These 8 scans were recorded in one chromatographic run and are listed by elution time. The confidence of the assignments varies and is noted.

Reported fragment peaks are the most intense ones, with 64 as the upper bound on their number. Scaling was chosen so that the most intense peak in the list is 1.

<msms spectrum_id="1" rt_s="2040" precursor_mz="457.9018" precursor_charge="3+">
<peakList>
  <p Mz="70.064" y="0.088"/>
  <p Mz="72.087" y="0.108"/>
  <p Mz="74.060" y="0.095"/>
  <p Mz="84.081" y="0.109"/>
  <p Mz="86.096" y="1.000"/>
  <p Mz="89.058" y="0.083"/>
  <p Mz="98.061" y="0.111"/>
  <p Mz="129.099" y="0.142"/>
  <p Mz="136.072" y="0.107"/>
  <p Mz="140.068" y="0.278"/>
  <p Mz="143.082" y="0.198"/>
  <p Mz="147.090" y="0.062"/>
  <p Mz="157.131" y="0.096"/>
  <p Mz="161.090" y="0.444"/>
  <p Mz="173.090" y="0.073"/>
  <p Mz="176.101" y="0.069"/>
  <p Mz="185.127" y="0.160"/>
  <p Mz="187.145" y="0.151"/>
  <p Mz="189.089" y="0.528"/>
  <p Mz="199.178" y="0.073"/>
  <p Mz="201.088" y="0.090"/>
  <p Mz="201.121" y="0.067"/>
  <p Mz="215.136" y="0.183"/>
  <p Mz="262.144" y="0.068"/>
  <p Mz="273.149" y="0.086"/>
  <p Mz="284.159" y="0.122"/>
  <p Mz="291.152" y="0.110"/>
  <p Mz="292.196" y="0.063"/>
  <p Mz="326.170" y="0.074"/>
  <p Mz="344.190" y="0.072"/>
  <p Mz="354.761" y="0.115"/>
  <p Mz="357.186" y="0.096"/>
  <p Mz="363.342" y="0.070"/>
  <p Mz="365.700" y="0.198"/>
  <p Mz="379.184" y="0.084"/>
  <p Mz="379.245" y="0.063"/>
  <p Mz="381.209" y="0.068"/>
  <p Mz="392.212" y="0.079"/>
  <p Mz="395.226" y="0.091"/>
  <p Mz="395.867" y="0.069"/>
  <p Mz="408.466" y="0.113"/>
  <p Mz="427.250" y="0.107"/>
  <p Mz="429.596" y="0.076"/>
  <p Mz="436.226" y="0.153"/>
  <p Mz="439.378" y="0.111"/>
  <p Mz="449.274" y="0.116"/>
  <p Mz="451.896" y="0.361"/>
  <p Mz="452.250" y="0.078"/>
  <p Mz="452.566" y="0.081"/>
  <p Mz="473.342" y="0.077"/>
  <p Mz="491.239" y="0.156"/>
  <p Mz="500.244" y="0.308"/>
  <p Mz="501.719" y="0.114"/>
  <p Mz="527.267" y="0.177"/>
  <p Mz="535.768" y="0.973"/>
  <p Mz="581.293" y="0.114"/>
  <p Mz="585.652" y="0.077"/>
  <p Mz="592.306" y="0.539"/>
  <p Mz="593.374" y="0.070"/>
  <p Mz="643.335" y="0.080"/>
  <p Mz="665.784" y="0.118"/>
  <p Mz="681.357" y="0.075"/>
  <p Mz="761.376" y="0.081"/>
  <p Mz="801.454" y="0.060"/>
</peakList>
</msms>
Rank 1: STIAELTEQHSR (prob. 90%)
Share of listed intensity explained: 50%
Ion assignments: Imm-T (74.06); Imm-L/I (86.10); a(2) (161.09); int. IA (185.13); b(2) (189.09); int. AE (201.09); b(3)-H2O (284.16); y(6) 2+ (379.18); parent-H2O 3+ (451.90); y(8)-H2O 2+ (491.24); y(8) 2+ (500.24); y(4) (527.27); y(9) 2+ (535.77); y(10) 2+ (592.31)

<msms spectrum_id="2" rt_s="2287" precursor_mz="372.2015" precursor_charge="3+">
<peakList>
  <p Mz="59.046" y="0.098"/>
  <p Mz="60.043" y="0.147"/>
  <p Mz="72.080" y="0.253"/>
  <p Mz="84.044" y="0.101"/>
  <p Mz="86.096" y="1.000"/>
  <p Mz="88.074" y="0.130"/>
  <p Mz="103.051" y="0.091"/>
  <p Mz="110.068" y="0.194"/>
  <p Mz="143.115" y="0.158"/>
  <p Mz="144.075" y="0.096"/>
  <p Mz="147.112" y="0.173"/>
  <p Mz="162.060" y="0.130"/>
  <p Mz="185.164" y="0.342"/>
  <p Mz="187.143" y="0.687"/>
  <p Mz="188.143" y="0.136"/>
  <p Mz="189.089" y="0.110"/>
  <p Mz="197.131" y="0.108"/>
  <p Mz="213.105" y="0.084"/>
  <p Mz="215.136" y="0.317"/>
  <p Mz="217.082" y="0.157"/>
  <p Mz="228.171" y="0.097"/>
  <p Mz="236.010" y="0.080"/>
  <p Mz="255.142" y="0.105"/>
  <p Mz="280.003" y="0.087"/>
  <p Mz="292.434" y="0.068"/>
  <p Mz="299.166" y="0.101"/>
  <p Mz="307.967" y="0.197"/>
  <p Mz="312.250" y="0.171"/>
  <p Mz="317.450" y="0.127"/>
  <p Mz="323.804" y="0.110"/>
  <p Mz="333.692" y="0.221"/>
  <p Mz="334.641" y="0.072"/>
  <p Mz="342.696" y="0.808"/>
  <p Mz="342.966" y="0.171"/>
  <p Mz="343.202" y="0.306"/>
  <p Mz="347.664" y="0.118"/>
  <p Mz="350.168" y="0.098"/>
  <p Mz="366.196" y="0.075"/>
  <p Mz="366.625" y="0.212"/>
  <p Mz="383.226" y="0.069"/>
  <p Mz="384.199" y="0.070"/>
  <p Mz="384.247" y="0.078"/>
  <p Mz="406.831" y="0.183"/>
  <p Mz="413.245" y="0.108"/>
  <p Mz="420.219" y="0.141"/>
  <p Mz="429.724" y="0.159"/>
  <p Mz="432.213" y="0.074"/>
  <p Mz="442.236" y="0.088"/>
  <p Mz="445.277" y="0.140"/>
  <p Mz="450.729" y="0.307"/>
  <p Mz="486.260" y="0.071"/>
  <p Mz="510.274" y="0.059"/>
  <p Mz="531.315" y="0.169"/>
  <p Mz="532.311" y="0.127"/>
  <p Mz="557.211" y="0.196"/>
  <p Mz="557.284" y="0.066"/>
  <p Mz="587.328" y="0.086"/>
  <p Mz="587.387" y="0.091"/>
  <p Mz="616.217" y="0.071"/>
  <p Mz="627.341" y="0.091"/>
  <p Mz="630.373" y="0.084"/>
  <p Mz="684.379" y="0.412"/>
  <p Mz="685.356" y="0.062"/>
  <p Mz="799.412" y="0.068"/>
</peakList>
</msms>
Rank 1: TITDPGFHVK (prob. 99%)
Share of listed intensity explained: 43%
Ion assignments: Imm-V (72.08); Imm-L/I (86.10); Imm-H (110.07); y(1) (147.11); a(2) (187.14); b(2)-H2O (197.13); b(2) (215.14); y(2)-H2O (228.17); y(6) 2+ (342.70); parent-H2O 3+ (366.20); int. FHV (384.20); y(8) 2+ (450.73); y(5) (587.33); y(6) (684.38); y(7) (799.41)

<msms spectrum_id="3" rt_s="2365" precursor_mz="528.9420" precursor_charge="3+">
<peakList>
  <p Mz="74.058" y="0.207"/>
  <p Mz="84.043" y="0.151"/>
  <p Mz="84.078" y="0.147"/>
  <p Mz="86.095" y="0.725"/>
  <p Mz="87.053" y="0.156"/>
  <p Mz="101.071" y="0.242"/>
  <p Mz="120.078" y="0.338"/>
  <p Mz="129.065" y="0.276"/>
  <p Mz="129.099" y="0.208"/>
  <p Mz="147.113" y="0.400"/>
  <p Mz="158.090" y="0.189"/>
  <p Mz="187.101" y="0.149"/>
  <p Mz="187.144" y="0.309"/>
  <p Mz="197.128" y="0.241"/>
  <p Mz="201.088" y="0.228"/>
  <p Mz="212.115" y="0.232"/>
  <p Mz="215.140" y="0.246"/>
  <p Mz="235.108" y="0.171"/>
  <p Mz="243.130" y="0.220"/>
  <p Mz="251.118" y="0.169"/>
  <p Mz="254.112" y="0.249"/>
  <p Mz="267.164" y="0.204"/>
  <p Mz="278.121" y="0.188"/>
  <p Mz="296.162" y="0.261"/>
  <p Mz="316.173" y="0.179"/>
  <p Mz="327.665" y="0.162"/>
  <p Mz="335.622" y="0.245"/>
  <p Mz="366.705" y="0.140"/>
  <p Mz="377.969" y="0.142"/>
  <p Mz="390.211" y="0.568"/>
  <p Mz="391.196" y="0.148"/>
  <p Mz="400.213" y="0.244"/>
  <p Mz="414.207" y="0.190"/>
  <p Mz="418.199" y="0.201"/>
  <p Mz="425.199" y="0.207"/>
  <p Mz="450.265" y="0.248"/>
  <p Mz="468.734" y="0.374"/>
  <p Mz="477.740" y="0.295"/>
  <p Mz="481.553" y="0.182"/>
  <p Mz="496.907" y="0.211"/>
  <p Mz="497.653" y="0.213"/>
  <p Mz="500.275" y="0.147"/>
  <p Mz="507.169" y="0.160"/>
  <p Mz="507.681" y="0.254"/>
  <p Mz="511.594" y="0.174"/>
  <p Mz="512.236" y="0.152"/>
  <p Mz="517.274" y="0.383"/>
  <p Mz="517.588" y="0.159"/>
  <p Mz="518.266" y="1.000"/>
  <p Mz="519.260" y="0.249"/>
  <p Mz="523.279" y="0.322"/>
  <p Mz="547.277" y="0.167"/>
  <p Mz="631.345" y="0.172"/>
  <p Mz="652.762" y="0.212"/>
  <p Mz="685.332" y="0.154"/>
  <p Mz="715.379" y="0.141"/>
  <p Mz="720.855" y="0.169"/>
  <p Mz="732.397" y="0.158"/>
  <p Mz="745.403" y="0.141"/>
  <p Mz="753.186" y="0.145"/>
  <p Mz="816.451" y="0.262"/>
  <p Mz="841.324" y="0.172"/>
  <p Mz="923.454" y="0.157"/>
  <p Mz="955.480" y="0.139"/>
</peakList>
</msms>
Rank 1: KYQSFAQTLQQSR (prob. 90%)
Share of listed intensity explained: 31%
Ion assignments: Imm-T (74.06); Imm-L/I (86.10); Imm-Q (101.07); Imm-F (120.08); y(1)-NH3 (158.09); b(5) 2+ (327.67); y(6) 2+ (366.71); y(3) (390.21); b(8)-H2O 2+ (468.73); b(8) 2+ (477.74); y(4) (518.27); y(5) (631.35); y(6)-NH3 (715.38); y(6) (732.40)

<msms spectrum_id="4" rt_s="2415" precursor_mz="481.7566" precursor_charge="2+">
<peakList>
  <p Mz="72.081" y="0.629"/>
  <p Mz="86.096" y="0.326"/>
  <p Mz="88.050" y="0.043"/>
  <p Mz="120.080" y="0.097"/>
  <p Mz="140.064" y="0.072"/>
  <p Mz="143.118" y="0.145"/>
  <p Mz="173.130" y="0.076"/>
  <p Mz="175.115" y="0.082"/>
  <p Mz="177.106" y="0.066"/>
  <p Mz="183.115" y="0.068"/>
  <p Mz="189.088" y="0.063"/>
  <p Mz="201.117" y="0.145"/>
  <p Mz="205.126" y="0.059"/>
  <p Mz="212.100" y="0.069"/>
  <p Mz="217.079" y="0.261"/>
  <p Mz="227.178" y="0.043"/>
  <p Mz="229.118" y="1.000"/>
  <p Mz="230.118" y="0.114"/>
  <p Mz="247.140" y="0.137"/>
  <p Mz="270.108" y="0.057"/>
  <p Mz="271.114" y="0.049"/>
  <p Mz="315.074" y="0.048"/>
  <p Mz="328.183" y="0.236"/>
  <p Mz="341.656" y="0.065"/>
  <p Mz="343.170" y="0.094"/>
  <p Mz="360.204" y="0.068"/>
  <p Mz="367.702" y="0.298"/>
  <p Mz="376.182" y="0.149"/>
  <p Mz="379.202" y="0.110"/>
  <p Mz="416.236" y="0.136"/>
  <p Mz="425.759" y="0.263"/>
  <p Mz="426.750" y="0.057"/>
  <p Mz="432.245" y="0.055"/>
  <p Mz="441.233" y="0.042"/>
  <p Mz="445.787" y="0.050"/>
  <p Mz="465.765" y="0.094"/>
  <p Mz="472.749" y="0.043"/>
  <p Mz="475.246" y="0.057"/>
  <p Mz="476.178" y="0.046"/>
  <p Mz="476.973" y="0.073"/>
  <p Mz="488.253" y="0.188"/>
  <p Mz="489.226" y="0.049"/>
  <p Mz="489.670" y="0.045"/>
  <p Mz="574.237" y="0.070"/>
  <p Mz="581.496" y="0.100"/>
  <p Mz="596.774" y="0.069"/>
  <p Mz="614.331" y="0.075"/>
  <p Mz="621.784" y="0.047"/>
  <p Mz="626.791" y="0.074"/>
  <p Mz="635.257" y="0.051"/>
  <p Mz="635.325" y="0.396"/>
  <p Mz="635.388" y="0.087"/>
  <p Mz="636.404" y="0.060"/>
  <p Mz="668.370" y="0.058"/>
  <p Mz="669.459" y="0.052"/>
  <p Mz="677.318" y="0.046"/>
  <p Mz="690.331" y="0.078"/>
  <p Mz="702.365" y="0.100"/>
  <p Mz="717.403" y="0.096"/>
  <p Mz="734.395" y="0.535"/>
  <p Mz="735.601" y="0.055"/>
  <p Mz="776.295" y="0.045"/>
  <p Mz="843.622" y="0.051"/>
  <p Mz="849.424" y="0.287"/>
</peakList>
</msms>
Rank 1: IDVFQNAR (prob. 99%)
Share of listed intensity explained: 51%
Ion assignments: Imm-V (72.08); Imm-L/I (86.10); Imm-F (120.08); b(2) (229.12); b(3) (328.18); y(3)-NH3 (343.17); y(3) (360.20); y(6) 2+ (367.70); parent-H2O 2+ (472.75); b(4) (475.25); y(4) (488.25); y(5) (635.33); y(6) (734.40); y(7) (849.42)

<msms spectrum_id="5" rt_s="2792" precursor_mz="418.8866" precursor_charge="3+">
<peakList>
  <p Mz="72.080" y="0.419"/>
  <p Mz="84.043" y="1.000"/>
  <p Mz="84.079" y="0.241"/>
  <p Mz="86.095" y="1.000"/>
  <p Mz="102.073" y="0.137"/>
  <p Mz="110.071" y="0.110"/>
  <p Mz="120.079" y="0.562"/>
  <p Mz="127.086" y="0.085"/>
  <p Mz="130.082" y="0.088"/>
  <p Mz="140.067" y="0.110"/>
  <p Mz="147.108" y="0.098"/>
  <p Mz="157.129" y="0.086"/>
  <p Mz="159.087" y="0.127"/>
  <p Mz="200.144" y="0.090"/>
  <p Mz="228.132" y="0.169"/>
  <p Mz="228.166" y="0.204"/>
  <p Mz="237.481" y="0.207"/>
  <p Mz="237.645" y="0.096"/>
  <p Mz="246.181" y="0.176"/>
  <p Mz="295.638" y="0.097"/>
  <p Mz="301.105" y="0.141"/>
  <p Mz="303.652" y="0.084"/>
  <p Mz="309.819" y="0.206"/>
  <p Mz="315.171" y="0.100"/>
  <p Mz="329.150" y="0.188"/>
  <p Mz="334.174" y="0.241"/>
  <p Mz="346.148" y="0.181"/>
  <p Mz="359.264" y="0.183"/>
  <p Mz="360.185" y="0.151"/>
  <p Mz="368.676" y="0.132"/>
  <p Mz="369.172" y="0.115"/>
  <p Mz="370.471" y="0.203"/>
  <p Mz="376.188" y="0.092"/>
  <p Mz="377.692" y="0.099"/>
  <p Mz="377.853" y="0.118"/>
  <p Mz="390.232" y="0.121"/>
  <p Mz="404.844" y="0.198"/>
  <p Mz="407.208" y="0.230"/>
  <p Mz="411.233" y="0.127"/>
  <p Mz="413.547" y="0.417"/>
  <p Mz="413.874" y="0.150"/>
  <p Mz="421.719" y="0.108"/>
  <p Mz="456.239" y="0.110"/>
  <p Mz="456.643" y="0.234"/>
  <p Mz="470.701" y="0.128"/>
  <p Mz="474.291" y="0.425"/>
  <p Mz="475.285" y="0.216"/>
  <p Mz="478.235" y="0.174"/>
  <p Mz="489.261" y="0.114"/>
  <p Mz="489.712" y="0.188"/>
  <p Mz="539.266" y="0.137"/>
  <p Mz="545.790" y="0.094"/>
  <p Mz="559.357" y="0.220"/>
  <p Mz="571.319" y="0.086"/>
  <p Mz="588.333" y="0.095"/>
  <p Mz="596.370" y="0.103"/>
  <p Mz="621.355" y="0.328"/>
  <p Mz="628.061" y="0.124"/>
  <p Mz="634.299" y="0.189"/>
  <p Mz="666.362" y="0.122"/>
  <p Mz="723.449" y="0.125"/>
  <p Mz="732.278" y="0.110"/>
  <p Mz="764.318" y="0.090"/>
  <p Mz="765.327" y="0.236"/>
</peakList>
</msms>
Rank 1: FRDSQFDIVK (prob. 70%) or FRDSQFDLVK (prob. 20%)
Ion assignments (first sequence): Imm-V (72.08); Imm-L/I (86.10); Imm-F (120.08); y(2) (246.18); y(3) (359.26); int. FDI (376.19); y(4) (474.29); y(5) (621.36); b(5) (634.30)

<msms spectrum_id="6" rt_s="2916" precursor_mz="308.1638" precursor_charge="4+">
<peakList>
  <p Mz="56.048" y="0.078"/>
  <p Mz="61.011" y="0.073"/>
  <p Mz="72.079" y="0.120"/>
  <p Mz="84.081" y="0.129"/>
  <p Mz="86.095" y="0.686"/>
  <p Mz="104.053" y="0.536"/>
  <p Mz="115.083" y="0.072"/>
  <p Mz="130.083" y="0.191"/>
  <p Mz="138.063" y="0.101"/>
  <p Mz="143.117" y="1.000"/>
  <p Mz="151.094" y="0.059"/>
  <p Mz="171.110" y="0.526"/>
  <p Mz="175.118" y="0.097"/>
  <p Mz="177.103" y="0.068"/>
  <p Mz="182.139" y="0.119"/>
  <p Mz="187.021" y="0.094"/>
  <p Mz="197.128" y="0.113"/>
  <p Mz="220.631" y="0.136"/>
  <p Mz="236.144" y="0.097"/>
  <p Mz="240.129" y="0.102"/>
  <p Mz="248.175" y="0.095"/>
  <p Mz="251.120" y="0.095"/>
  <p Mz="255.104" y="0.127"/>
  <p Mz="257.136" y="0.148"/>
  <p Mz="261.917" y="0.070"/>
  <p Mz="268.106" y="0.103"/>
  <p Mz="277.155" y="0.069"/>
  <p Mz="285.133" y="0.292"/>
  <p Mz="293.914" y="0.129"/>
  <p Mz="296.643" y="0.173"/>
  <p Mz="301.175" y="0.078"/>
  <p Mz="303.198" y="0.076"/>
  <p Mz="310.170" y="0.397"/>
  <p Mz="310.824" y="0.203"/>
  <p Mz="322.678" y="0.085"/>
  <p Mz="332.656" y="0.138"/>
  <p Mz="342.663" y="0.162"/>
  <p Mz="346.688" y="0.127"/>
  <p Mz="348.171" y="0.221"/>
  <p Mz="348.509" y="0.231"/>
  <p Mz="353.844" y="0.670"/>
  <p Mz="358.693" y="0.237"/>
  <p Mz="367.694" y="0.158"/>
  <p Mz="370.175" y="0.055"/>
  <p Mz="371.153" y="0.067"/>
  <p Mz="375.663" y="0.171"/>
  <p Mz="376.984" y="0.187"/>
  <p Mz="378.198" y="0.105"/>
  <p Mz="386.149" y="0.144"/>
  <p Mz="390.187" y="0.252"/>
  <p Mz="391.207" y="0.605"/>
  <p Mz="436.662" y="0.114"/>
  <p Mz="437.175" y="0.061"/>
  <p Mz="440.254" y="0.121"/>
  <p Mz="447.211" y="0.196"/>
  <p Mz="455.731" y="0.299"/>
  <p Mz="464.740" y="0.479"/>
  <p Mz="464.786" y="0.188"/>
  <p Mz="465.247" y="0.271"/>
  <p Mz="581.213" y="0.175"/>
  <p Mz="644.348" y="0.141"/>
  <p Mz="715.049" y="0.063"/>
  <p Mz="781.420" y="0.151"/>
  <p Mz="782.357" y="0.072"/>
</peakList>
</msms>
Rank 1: GLMFHGFHGVK (prob. 95%)
Share of listed intensity explained: 51%
Ion assignments: Imm-V (72.08); Imm-K-NH3 (84.08); Imm-L/I (86.10); Imm-M (104.05); y(2)-NH3 2+ (115.08); a(2) (143.12); b(2) (171.11); y(4) 2+ (220.63); int. FH-CO (257.14); int. FH (285.13); y(3) (303.20); y(8) 3+ (310.17); y(6) 2+ (322.68); y(9) 3+ (353.84); y(7) 2+ (391.21); y(4) (440.25); y(8) 2+ (464.74); y(6) (644.35); y(7) (781.42)

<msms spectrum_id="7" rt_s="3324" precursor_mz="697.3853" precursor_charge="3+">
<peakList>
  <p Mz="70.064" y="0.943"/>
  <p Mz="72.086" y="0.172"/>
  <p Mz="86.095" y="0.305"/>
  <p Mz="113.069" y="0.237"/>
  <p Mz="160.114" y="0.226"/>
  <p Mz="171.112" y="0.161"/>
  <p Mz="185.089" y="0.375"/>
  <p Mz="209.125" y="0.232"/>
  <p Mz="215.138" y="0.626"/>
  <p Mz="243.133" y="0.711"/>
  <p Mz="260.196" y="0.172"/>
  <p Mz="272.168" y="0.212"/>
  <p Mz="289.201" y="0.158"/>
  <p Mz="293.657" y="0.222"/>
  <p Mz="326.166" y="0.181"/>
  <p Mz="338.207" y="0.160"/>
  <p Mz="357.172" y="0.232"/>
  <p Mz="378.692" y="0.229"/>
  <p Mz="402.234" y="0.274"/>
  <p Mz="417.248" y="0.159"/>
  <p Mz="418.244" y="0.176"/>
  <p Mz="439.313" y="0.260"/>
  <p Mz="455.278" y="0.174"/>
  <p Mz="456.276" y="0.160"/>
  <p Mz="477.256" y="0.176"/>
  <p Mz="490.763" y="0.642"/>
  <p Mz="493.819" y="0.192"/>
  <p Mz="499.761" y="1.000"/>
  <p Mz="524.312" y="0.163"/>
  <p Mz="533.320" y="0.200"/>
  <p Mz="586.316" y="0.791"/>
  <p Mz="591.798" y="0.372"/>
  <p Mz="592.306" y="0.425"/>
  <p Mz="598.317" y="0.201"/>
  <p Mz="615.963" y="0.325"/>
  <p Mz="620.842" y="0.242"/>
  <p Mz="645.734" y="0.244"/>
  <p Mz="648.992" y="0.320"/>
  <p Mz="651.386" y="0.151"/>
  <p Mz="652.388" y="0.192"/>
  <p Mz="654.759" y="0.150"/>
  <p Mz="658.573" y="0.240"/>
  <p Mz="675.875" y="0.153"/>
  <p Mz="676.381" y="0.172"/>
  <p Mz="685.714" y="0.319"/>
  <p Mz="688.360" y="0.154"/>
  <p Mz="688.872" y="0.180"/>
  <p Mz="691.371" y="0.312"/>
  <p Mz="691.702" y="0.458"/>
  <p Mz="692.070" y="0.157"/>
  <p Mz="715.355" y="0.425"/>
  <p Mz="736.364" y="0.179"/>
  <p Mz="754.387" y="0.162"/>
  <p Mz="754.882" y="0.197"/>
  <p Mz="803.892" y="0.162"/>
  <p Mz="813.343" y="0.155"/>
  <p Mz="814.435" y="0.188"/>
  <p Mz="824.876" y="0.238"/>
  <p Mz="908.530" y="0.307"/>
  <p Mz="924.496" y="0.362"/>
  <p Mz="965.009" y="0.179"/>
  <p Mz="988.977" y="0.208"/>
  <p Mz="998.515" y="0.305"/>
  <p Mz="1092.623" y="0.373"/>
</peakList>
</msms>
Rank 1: ELLVKPVEPSPSVEPSPSAK (prob. 90%)
Share of listed intensity explained: 53%
Ion assignments: Imm-P (70.06); Imm-L/I (86.10); int. PS (185.09); a(2) (215.14); b(2) (243.13); y(6) 2+ (293.66); b(3)-H2O (338.21); y(4) (402.23); b(4) (455.28); y(10)-H2O 2+ (490.76); y(10) 2+ (499.76); y(6) (586.32); y(12) 2+ (591.80); parent-H2O 3+ (691.37); parent-NH3 3+ (691.70); y(7) (715.36); y(15) 2+ (754.39); y(15) 2+ iso1 (754.88); y(8) (814.44); b(8) (908.53); y(18) 2+ (924.50); y(10) (998.52); b(10) (1092.62)

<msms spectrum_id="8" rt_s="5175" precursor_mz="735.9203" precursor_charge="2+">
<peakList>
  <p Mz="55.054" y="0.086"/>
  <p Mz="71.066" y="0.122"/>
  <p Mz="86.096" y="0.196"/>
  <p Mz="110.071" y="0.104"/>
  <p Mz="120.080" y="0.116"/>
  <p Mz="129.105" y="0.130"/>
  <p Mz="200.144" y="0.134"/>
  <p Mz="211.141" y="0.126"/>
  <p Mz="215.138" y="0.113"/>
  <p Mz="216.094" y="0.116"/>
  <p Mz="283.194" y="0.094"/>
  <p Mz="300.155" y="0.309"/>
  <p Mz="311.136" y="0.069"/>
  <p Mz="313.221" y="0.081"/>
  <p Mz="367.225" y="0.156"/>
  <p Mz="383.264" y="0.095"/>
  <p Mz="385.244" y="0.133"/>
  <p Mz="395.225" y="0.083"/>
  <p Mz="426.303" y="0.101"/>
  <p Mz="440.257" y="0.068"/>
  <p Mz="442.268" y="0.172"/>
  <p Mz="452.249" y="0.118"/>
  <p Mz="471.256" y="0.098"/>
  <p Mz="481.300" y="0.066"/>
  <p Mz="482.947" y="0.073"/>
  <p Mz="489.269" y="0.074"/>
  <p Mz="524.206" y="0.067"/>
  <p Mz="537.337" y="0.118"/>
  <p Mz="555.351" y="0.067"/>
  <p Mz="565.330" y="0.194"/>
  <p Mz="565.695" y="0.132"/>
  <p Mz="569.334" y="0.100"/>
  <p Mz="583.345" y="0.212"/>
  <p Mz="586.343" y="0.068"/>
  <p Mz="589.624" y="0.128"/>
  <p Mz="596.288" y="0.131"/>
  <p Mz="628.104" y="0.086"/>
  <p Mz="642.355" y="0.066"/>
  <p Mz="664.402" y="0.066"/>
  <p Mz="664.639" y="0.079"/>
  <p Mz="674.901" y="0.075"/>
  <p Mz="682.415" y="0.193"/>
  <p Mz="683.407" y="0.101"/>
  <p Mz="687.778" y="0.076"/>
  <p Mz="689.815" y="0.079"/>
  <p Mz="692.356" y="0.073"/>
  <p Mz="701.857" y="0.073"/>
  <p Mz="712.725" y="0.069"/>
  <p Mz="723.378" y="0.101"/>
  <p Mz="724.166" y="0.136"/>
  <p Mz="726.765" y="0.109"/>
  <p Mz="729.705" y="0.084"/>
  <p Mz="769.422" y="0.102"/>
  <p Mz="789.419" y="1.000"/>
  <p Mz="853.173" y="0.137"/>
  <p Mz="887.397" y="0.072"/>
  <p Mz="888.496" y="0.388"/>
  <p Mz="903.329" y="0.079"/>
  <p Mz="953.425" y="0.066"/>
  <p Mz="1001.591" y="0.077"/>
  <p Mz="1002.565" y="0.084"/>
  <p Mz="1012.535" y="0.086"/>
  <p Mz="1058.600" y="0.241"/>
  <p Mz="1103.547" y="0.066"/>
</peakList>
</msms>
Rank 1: ELGIGIVPYSPLGR (prob. 90%)
Share of listed intensity explained: 41%
Ion assignments: Imm-L/I (86.10); a(2) (215.14); b(3) (300.16); int. IGIV (383.26); b(4)-H2O (395.23); b(5)-H2O (452.25); a(6) (555.35); b(6)-H2O (565.33); b(6) (583.35); y(11) 2+ (586.34); b(7)-H2O (664.40); b(7) (682.42); y(7) (789.42); y(8) (888.50); y(10) (1058.60)

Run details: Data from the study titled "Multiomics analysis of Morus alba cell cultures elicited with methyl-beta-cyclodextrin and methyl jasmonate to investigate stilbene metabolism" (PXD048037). Species: Morus alba. Recorded for this sample: material: suspension culture cells; extract: total protein, phenol extraction, tryptic digest. Proteolysis was carried out with trypsin. MS2 spectra: CID, acquired on 6550 iFunnel Q-TOF LC/MS.